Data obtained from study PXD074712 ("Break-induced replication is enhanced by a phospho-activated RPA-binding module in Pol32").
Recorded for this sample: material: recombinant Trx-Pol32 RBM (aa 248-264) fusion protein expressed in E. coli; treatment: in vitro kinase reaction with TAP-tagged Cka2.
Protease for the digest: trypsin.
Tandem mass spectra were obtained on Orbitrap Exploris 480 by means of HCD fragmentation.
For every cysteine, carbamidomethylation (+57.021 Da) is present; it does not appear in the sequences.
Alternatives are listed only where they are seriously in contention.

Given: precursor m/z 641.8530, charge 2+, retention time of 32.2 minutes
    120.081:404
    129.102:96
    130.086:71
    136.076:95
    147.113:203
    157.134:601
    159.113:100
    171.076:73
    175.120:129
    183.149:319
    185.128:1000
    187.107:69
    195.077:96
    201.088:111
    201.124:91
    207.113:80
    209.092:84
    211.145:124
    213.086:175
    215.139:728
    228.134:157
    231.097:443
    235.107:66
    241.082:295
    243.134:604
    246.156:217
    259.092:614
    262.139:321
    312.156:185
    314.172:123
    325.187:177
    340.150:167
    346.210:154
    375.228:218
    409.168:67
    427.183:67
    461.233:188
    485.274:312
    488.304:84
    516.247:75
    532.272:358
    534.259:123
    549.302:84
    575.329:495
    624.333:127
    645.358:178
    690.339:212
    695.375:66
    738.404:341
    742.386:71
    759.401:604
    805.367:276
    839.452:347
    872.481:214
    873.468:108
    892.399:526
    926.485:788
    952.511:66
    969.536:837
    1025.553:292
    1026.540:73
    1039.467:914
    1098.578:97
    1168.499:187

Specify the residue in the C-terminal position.
Lysine, symbol K.

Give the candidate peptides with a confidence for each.
LAEPINLADAQK [99%]

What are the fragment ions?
{"y1-H2O": 129.102, "y1-NH3": 130.086, "y1": 147.113, "a2": 157.134, "b2": 185.128, "b3": 314.172, "internal PIN": 325.187, "y3": 346.210, "y4": 461.233, "y9^2": 485.274, "y5": 532.272, "internal PINLAD": 624.333, "y6": 645.358, "y7": 759.401, "y8": 872.481, "y9-NH3": 952.511, "y9": 969.536, "y10": 1098.578}

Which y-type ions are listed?
y1, y3, y4, y5, y6, y7, y8, y9 and y10.

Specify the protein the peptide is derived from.
Phosphoenolpyruvate-dependent phosphotransferase system (ptsP, P37177, Escherichia coli), residues 81 to 92.

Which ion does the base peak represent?
At m/z 185.128 the ion is b2, which denotes the first 2 residues (LA), charge 1+.

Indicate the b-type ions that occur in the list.
b2 and b3.